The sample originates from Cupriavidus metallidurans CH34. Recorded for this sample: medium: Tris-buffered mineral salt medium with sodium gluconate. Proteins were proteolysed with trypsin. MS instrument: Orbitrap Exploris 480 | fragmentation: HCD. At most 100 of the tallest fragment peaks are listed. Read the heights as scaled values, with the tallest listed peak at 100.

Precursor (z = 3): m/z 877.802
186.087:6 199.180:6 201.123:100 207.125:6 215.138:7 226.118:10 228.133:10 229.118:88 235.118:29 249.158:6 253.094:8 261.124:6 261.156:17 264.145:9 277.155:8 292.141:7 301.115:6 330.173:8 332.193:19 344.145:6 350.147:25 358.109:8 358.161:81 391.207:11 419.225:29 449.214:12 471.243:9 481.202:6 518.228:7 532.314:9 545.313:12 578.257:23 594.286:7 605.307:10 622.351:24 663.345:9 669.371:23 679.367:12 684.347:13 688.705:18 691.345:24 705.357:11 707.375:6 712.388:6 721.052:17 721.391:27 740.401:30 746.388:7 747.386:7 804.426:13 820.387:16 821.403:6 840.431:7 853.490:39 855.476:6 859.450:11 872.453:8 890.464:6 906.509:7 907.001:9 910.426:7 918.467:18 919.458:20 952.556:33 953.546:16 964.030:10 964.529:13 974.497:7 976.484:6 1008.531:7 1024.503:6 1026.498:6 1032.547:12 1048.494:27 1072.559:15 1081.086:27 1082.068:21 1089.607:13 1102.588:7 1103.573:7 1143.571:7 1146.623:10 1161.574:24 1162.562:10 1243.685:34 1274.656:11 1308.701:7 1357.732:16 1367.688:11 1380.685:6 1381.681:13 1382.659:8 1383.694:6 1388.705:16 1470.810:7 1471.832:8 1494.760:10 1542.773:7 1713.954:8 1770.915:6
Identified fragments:
* 186.087 = int AGG
* 201.123 = a2
* 207.125 = int PH-28
* 228.133 = int IN
* 229.118 = b2
* 235.118 = int PH
* 253.094 = int HD
* 261.156 = y3
* 292.141 = int PGH
* 332.193 = y4
* 344.145 = int DVE
* 350.147 = int PHD
* 358.161 = b3
* 391.207 = int PGHV
* 419.225 = y5
* 449.214 = int PHDV
* 471.243 = b4
* 481.202 = int HDVE
* 532.314 = y6
* 545.313 = y11^2+
* 578.257 = int PHDVE
* 622.351 = y13^2+
* 669.371 = y7
* 679.367 = y14^2+
* 691.345 = int PHDVEI
* 705.357 = b6
* 740.401 = y8
* 820.387 = b7
* 840.431 = b15^2+
* 853.490 = y9
* 906.509 = y18^2+
* 919.458 = b8
* 952.556 = y10
* 964.030 = y19^2+
* 964.529 = y19^2+ isotope
* 1032.547 = y20^2+
* 1048.494 = b9
* 1072.559 = y21-17^2+
* 1081.086 = y21^2+
* 1089.607 = y11
* 1143.571 = b10-18
* 1146.623 = y12
* 1161.574 = b10
* 1243.685 = y13
* 1274.656 = b11
* 1357.732 = y14
* 1388.705 = b12
* 1470.810 = y15
* 1542.773 = b14
Likeliest peptide: DIELPHDVEIINPGHVIAHLSAGGK
ID confidence: 99%
PTMs: none
Formula: C117H187N33O36
Intensity explained: 68%
Cleavages seen: 21 of 24
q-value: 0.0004
Protein: DNA-directed RNA polymerase subunit alpha (rpoA, Q1LI63)
Taxon: Cupriavidus metallidurans
Neutral mass: 2630.384 Da
Specificity: one end was not made by the enzyme